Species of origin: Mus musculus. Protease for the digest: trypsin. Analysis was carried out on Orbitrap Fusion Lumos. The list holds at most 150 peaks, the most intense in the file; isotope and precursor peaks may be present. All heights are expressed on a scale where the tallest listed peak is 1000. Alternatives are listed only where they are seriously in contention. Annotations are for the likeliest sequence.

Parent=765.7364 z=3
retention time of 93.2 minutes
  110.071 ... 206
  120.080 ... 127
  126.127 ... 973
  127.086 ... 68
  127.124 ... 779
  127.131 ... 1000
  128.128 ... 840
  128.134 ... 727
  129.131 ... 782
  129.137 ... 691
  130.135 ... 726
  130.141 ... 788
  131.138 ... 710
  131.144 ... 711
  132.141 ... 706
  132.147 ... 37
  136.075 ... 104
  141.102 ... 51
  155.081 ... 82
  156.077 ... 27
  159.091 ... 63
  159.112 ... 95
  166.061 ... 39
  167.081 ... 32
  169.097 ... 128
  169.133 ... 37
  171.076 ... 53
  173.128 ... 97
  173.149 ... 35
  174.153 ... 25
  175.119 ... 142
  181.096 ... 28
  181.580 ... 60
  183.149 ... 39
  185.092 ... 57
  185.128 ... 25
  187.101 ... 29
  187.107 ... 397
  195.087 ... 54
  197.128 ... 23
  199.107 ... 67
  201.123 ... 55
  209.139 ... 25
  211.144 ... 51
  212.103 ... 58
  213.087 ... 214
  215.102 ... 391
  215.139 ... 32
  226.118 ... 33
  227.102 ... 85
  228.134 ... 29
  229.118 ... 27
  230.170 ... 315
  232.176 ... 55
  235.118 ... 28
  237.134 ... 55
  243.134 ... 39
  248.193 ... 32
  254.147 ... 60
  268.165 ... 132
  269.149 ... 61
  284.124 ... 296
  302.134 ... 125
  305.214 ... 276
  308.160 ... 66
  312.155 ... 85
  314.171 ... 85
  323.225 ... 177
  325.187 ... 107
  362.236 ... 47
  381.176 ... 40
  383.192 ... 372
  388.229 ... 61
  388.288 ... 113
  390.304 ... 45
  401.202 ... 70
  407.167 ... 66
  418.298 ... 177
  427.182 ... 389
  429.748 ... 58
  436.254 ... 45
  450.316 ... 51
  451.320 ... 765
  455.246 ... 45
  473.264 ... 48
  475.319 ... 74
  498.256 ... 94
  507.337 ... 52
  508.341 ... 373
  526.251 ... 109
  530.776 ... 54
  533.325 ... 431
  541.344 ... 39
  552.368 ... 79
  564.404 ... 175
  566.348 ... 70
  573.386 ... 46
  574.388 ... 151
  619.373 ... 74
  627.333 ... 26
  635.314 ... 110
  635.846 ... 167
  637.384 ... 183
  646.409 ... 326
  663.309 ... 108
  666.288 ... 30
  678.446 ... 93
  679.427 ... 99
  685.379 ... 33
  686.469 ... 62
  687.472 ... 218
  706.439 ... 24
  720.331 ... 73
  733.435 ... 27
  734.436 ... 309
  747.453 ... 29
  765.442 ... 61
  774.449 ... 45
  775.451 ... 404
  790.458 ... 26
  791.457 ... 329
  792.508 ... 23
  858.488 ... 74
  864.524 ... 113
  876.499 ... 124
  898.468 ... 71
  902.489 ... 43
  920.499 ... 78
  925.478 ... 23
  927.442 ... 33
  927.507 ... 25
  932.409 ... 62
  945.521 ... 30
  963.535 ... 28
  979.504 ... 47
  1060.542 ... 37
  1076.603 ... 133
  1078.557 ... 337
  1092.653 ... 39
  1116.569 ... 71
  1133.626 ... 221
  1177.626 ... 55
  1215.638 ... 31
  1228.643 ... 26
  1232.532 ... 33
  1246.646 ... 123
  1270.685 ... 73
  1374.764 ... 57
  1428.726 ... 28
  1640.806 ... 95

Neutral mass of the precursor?
Using (m/z − 1.00728) × 3, the mass is 2294.187 Da.

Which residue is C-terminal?
Lysine, i.e. K.

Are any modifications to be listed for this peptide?
Reportable modification: yes; a TMTpro tag on K18.

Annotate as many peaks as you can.
127.131	reporter ion
126.127	reporter ion
128.128	reporter ion
130.141	reporter ion
129.131	reporter ion
127.124	reporter ion
451.320	y1
128.134	reporter ion
130.135	reporter ion
131.144	reporter ion
131.138	reporter ion
132.141	reporter ion
129.137	reporter ion
187.107	a2
215.102	b2
427.182	internal PDVD
383.192	b4-H2O
284.124	internal DVS-H2O
305.214	cleaved tag
1133.626	y7
110.071	Imm-H
564.404	y2
635.846	y8++
1076.603	y6
302.134	internal DVS
864.524	y4
526.251	internal PDVDV
663.309	internal PDVDVH
678.446	y3
314.171	b3
312.155	internal VPD
1270.685	y8
898.468	y13++
401.202	b4
407.167	internal HGPD
159.091	Imm-W
132.147	reporter ion
685.379	y9++
627.333	y8-NH3++

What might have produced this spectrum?
VDVSVPDVDVHGPDWNLK[TMTpro] (near certain)

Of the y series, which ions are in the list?
y1, y2, y3, y4, y6, y7, y8, y9 and y13.

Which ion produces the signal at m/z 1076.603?
What appears at m/z 1076.603 is y6, namely the last 6 residues (PDWNLK), charge 1+.

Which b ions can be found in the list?
b2, b3 and b4.